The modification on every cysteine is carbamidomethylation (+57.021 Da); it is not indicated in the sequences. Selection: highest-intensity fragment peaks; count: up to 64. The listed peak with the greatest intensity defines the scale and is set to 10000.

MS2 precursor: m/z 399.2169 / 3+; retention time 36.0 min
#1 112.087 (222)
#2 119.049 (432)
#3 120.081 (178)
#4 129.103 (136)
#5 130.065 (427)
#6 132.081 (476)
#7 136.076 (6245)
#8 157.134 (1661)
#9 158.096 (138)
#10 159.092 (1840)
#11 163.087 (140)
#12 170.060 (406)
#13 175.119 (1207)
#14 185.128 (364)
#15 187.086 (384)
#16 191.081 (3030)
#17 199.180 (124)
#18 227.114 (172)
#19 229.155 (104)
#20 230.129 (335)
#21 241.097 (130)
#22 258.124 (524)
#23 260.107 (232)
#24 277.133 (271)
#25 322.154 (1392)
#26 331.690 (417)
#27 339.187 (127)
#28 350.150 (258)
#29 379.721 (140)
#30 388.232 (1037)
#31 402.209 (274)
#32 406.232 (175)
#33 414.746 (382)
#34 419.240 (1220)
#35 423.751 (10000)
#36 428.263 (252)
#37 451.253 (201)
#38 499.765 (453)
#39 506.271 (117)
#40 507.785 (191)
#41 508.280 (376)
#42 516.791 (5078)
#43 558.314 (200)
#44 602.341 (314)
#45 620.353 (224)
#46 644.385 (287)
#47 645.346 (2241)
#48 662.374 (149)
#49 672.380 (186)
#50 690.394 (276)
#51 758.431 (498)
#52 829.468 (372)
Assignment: YWAISRPFR
Reliability: 99%
Modifications: none; Formula: C58H82N16O12; Calculated mass: 1194.6298 Da; Error: -0.8 ppm; Intensity explained: 81%; Backbone bonds with an ion: 6 of 8; Order not shown by the fragments: S5-R6, P7-F8
Assigned peaks: [(175.12, "y1"), (419.24, "y3"), (662.37, "y5"), (331.69, "y5(2+)"), (388.23, "y6(2+)"), (423.75, "y7(2+)"), (516.79, "y8(2+)"), (350.15, "b2"), (402.21, "y3-NH3"), (558.31, "y4-NH3"), (645.35, "y5-NH3"), (758.43, "y6-NH3"), (379.72, "y6-NH3(2+)"), (829.47, "y7-NH3"), (414.75, "y7-H2O(2+)"), (507.79, "y8-H2O(2+)"), (508.28, "y8-NH3(2+)"), (322.15, "a2"), (157.13, "internal AI-CO"), (185.13, "internal AI"), (230.13, "internal WA-CO"), (258.12, "internal WA"), (428.26, "internal AISR"), (112.09, "immonium R-NH3"), (120.08, "immonium F"), (136.08, "immonium Y"), (159.09, "immonium W")]

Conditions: The spectra were recorded with HCD fragmentation. Origin: chemical peptide synthesis.